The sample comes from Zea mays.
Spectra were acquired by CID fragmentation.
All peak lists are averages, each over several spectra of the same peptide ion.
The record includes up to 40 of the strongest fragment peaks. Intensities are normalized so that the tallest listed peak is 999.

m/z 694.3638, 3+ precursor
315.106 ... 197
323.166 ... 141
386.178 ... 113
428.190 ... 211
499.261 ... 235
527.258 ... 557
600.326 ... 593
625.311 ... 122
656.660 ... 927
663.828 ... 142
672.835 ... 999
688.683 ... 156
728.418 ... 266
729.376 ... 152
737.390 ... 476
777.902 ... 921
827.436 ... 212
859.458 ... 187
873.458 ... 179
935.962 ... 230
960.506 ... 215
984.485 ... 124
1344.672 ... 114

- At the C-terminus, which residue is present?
  The residue is lysine (K).

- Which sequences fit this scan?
  1. LPGC(+57.02)VPLPGTETMKPLQDK (confidence 99%)

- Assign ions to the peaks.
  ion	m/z
y5	600.326
y6	728.418
y7	859.458
y8	960.506
y12	1344.672
y12(2+)	672.835
y13(2+)	729.376
y14(2+)	777.902
y15(2+)	827.436
y17(2+)	935.962
y18(2+)	984.485
y18(3+)	656.660
b4	428.190
b5	527.258
b7	737.390
y12-H2O(2+)	663.828
b9-H2O	873.458
a5	499.261
p-NH3(3+)	688.683
int(PGC(+57.02))	315.106